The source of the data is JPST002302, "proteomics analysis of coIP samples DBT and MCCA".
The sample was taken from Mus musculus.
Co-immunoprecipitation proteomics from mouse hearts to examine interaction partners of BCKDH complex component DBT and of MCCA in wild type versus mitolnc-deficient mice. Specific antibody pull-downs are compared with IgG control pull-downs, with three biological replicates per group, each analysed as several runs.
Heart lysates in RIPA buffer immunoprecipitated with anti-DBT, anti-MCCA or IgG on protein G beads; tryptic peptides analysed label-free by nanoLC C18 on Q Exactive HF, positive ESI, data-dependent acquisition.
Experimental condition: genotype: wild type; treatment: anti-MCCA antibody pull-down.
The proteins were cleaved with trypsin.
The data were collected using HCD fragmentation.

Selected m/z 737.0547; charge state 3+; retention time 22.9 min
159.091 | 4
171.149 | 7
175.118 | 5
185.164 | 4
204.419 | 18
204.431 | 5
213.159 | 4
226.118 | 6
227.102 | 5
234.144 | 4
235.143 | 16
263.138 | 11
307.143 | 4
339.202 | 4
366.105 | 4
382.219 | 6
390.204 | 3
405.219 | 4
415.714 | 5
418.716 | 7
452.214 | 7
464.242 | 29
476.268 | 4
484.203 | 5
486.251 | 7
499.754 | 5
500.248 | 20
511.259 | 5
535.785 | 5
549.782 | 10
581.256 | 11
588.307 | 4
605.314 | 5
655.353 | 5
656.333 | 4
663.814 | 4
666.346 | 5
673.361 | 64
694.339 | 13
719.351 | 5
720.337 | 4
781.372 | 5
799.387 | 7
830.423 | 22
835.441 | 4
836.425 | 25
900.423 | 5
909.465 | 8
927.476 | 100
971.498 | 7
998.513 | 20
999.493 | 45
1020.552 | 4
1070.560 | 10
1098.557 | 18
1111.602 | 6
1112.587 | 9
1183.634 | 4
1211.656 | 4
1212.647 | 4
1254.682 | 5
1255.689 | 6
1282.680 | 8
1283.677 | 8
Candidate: unknown
Neutral mass: 2208.142 Da